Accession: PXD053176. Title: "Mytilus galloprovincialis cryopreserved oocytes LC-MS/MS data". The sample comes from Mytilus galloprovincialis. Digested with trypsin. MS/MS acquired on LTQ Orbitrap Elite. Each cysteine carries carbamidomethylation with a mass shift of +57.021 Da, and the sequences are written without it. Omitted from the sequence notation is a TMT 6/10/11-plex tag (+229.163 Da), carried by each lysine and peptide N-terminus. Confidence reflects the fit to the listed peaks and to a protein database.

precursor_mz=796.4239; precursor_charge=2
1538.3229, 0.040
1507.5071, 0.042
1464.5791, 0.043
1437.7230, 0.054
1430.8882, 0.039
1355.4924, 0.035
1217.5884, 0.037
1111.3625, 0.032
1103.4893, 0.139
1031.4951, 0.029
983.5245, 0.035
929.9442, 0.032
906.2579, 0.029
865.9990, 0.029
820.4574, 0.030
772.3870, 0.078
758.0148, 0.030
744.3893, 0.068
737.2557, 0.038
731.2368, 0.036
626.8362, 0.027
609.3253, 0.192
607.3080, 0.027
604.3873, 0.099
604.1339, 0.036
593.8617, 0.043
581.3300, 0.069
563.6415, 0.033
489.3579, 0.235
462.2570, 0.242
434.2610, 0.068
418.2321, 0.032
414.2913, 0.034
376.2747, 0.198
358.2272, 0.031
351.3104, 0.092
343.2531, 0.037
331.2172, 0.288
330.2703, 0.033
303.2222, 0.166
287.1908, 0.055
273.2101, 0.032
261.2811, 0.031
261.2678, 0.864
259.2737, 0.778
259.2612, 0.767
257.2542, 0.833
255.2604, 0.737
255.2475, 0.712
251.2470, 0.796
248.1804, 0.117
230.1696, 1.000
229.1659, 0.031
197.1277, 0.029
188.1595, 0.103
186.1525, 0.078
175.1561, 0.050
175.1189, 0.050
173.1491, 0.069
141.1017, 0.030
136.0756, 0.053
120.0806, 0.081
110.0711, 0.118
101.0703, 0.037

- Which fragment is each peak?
  376.2747	y1
489.3579	y2
604.3873	y3
820.4574	y5
983.5245	y6
331.2172	b1
462.2570	b2
609.3253	b3
772.3870	b4
1103.4893	b7
303.2222	a1
434.2610	a2
581.3300	a3
744.3893	a4
120.0806	immonium F
136.0756	immonium Y
230.1696	tag ion

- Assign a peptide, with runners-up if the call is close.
  TMFYTDDLK
Chance of being right: 0.99
Alternative assignments: nothing close

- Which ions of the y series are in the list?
  y1, y2, y3, y5 and y6.

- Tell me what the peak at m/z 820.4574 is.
  Peak m/z 820.4574 -> y5: the last 5 residues (TDDLK), charge 1+.